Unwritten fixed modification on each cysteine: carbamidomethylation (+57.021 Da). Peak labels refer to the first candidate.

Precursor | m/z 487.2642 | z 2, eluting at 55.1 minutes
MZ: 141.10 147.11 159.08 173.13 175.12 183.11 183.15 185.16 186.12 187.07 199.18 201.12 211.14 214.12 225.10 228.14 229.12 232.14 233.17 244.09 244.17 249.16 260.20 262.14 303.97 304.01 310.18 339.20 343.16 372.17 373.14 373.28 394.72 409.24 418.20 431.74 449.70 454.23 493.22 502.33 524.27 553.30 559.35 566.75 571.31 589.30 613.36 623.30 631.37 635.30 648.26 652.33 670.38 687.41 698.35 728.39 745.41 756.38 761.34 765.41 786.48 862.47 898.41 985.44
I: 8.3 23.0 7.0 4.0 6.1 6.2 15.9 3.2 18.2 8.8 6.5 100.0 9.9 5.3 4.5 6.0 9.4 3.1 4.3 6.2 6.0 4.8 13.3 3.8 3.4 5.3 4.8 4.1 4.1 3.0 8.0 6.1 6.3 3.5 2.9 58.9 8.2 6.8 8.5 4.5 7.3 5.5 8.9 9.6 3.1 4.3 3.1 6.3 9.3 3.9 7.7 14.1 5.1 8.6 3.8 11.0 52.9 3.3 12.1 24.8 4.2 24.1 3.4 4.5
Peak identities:
- 147.11: y1
- 201.12: a2
- 229.12: b2
- 260.20: y2
- 343.16: b3
- 373.14: int NEE
- 373.28: y3
- 502.33: y4
- 613.36: y5-H2O
- 631.37: y5
- 745.41: y6
Suggested sequence: DLNEELLK
Confidence: 99%
Backbone bonds with an ion: 6 of 7 | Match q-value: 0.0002 | Source protein: 3-oxoacyl-[acyl-carrier-protein] reductase (CBR4, A4IFA7) | Measured neutral mass: 972.514 Da | Order taken from the database: D1-L2

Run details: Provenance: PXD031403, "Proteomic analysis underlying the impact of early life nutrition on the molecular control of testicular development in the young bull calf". The sample was sourced from Bos taurus. Experimental condition: material: testes parenchyma. Peptides were produced with trypsin as the protease. How were the spectra acquired? On Q Exactive, using HCD.